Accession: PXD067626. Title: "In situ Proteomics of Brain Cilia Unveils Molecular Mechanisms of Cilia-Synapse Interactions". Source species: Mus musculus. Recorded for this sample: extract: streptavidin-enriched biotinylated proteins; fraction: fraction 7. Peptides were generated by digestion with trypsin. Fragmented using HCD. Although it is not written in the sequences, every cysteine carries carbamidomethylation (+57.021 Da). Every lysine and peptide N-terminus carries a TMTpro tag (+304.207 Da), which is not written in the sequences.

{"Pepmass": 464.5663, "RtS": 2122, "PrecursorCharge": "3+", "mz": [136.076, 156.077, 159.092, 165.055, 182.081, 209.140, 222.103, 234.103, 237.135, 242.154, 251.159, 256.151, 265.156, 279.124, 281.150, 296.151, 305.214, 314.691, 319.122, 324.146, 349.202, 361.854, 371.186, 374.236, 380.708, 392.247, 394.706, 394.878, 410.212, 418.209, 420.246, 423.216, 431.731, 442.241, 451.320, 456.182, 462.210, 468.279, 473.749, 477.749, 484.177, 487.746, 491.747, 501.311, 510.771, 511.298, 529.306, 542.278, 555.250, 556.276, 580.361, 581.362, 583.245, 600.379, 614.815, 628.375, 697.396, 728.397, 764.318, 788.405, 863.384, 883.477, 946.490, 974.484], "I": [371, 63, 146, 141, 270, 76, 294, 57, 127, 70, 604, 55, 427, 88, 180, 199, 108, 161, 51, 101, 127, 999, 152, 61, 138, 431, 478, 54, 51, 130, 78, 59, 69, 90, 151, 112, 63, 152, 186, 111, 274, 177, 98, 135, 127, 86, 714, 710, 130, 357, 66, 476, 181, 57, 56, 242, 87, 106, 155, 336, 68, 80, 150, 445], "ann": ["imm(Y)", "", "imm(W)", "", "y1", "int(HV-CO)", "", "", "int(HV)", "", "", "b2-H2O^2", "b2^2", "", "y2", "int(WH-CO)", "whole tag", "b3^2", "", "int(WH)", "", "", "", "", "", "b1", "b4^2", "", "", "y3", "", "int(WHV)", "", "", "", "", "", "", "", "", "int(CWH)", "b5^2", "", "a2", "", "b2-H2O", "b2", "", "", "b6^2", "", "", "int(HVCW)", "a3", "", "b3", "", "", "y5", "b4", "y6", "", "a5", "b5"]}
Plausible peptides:
  SHVCWHVY | confident, 99%
PTMs: only the fixed ones; Matched intensity: 53%; Precursor neutral mass: 1390.677 Da; Order not shown by the fragments: none